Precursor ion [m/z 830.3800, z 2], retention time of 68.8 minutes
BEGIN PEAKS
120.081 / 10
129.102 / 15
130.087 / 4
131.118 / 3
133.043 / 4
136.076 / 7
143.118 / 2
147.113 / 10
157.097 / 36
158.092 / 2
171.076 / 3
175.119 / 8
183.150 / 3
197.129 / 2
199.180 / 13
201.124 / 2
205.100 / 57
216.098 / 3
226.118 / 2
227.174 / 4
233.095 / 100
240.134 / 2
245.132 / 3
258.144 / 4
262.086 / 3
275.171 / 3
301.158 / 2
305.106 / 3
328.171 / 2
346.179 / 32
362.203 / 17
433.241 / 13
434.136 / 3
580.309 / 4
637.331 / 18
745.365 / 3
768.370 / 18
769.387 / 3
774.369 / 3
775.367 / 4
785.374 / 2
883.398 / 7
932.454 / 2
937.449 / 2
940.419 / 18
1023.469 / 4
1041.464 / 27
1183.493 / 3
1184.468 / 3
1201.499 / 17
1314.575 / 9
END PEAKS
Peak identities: {"y1": 147.113, "y2": 275.171, "y3": 362.203, "y4": 433.241, "y5": 580.309, "y6": 637.331, "y7": 768.370, "y8": 883.398, "y9": 940.419, "y10": 1041.464, "y11": 1201.499, "y12": 1314.575, "b2": 233.095, "b3": 346.179, "y1-H2O": 129.102, "y1-NH3": 130.087, "y2-NH3": 258.144, "y11-H2O": 1183.493, "y11-NH3": 1184.468, "b3-H2O": 328.171, "a2": 205.100, "int. LL-CO": 199.180, "int. SQ": 216.098, "int. LL": 227.174, "int. ML": 245.132, "int. C[+57.0215]T": 262.086, "int. C[+57.0215]TGD": 434.136, "imm F": 120.081, "imm C(cam)": 133.043}
Sequences that fit:
- TMLLC[+57.0215]TGDMGFASQK: 0.99
Modifications: carbamidomethylation on C5
Chemical formula: C69H114N18O23S3
Error: -0.7 ppm
Explained intensity: 81%
Cleavages seen: 13 of 14
Source protein: Serine--tRNA ligase (serS, A0A1I7NEF1)
Position in protein: 319-333
Neutral mass: 1658.745 Da
Residues the ladder does not order: T1-M2

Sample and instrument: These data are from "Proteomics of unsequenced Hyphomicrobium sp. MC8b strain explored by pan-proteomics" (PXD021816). Sample source (organism): Hyphomicrobium sp. MC8b. Sample details: strain: MC8b; material: cells; medium: mineral minimal medium; time: exponential phase; genome: PRJEB40967. Proteins were digested with trypsin. Run on Q Exactive HF.